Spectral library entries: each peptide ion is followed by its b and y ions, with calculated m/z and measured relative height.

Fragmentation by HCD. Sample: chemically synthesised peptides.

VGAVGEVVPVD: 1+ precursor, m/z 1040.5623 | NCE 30
* 157.097 -> 2.00 b2
* 228.134 -> 17.00 b3
* 327.203 -> 27.00 b4
* 330.166 -> 36.01 y3
* 384.224 -> 8.00 b5
* 429.234 -> 15.00 y4
* 513.267 -> 83.01 b6
* 612.335 -> 100.00 b7
* 711.404 -> 18.01 b8
* 808.456 -> 2.00 b9

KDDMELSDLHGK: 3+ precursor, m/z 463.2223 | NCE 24
* 147.113 -> 2.00 y1
* 171.100 -> 2.00 y3 2+
* 204.134 -> 12.00 y2
* 227.642 -> 12.00 y4 2+
* 244.129 -> 4.00 b2
* 285.156 -> 6.00 y5 2+
* 310.123 -> 4.00 b5 2+
* 328.672 -> 35.01 y6 2+
* 341.193 -> 13.00 y3
* 359.156 -> 5.00 b3
* 366.665 -> 4.00 b6 2+
* 385.214 -> 34.01 y7 2+
* 410.181 -> 7.00 b7 2+
* 449.735 -> 2.00 y8 2+
* 454.277 -> 16.00 y4
* 490.197 -> 24.00 b4
* 515.255 -> 6.00 y9 2+
* 569.304 -> 34.01 y5
* 572.769 -> 6.00 y10 2+
* 592.766 -> 8.00 b10 2+
* 619.239 -> 89.99 b5
* 621.277 -> 6.00 b11 2+
* 630.282 -> 37.01 y11 2+
* 656.336 -> 100.00 y6
* 732.323 -> 21.00 b6
* 769.420 -> 18.01 y7
* 898.463 -> 4.00 y8
* 934.382 -> 8.00 b8
* 1047.466 -> 3.00 b9

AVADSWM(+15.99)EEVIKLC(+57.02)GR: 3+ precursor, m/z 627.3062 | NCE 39
* 171.113 -> 100.00 b2
* 175.119 -> 26.00 y1
* 232.140 -> 18.01 y2
* 242.150 -> 9.00 b3
* 317.179 -> 6.00 y5 2+
* 373.721 -> 4.00 y6 2+
* 392.171 -> 52.00 y3
* 423.255 -> 4.00 y7 2+
* 487.776 -> 6.00 y8 2+
* 505.255 -> 62.99 y4
* 552.298 -> 7.00 y9 2+
* 625.815 -> 21.00 y10 2+
* 633.350 -> 85.99 y5
* 718.855 -> 6.00 y11 2+
* 746.434 -> 81.98 y6
* 762.371 -> 6.00 y12 2+
* 819.884 -> 2.00 y13 2+
* 845.503 -> 56.01 y7
* 855.403 -> 4.00 y14 2+
* 974.545 -> 46.00 y8
* 1103.588 -> 64.01 y9
* 1250.623 -> 6.00 y10

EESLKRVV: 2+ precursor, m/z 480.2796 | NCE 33
* 118.086 -> 8.00 y1
* 217.155 -> 5.00 y2
* 259.092 -> 17.00 b2
* 307.721 -> 8.00 y5 2+
* 346.124 -> 8.00 b3
* 351.237 -> 41.99 y6 2+
* 372.206 -> 9.00 b6 2+
* 373.256 -> 37.99 y3
* 415.758 -> 15.00 y7 2+
* 421.740 -> 37.01 b7 2+
* 501.351 -> 77.00 y4
* 614.435 -> 29.00 y5
* 701.467 -> 100.00 y6
* 830.509 -> 7.00 y7
* 842.473 -> 7.00 b7

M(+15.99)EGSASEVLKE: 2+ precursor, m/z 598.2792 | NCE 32
* 148.060 -> 6.00 y1
* 276.155 -> 100.00 y2
* 277.085 -> 54.00 b2
* 334.107 -> 17.00 b3
* 389.239 -> 39.99 y3
* 421.139 -> 10.00 b4
* 488.308 -> 13.00 y4
* 492.176 -> 7.00 b5
* 617.350 -> 14.00 y5
* 704.383 -> 31.01 y6
* 708.250 -> 13.00 b7
* 775.420 -> 25.00 y7
* 807.319 -> 10.00 b8
* 862.452 -> 22.00 y8
* 919.473 -> 81.98 y9
* 1048.516 -> 20.00 y10

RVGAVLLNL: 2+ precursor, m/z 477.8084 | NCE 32
* 132.102 -> 11.00 y1
* 246.145 -> 18.01 y2
* 298.698 -> 2.00 b6 2+
* 359.229 -> 1.00 y3
* 384.235 -> 5.00 b4
* 483.304 -> 47.00 b5
* 596.388 -> 100.00 b6
* 709.472 -> 48.00 b7
* 823.515 -> 21.00 b8

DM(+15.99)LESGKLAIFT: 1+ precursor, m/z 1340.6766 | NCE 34
* 263.070 -> 100.00 b2
* 267.134 -> 4.00 y2
* 376.154 -> 68.99 b3
* 505.196 -> 54.98 b4
* 592.228 -> 20.00 b5
* 649.250 -> 11.00 b6
* 692.434 -> 12.00 y6
* 749.456 -> 13.00 y7
* 777.345 -> 18.99 b7
* 836.488 -> 10.00 y8
* 890.429 -> 54.00 b8
* 961.466 -> 58.01 b9
* 965.530 -> 6.00 y9
* 1074.550 -> 25.00 b10
* 1221.618 -> 8.00 b11
* 1225.650 -> 3.00 y11

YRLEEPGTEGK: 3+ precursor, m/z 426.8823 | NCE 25
* 147.113 -> 4.00 y1
* 204.134 -> 13.00 y2
* 217.132 -> 7.00 b3 2+
* 281.653 -> 7.00 b4 2+
* 294.653 -> 100.00 y6 2+
* 320.172 -> 9.00 b2
* 346.174 -> 16.00 b5 2+
* 394.701 -> 2.00 b6 2+
* 433.256 -> 8.00 b3
* 434.225 -> 10.00 y4
* 491.246 -> 34.01 y5
* 562.298 -> 45.00 b4
* 588.299 -> 60.99 y6
* 691.341 -> 71.00 b5
* 717.341 -> 1.00 y7
* 845.415 -> 2.00 b7